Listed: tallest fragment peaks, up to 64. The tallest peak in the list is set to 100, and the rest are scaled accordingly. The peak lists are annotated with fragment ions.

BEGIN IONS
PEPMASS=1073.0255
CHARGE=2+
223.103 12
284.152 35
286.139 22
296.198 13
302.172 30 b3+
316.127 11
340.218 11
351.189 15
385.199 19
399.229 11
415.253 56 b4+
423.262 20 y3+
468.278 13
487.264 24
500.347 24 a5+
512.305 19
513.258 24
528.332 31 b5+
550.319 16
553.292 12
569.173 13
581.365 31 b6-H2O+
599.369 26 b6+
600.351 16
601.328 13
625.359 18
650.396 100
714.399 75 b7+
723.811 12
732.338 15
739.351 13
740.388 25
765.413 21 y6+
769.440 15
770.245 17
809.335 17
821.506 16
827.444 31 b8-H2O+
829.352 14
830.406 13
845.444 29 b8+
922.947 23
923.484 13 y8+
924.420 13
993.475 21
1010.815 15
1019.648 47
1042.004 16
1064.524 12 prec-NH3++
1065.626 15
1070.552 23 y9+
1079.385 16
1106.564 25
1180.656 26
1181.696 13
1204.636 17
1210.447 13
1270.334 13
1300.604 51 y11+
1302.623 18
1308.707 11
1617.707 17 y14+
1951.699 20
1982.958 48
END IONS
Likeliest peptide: TTVLLADMN[+0.9840]DFGTVNEIYK
Match confidence: 95%
Competing matches: -
Mods: deamidation on N9 | Formula: C95H149N21O33S | Calculated monoisotopic mass: 2144.0347 Da | Precursor mass error: +0.8 ppm | Cleavages seen: 10 of 18 | From protein: 2-iminobutanoate/2-iminopropanoate deaminase (Rida, P52760) | Residues: 79-97 | Measured neutral mass: 2144.036 Da | Order not shown by the fragments: T1-V3, N9-D10, G12-T13, V14-E16, I17-K19

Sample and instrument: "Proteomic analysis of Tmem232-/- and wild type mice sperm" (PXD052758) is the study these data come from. Sample: Mus musculus. The sample: material: sperm from caudal epididymis; time: 8 weeks old; multiplexed genotypes: Tmem232 knockout and wild type. Digested with trypsin. The measurements were made on timsTOF Pro. The software merged each recognised isotope cluster into one peak at charge 1.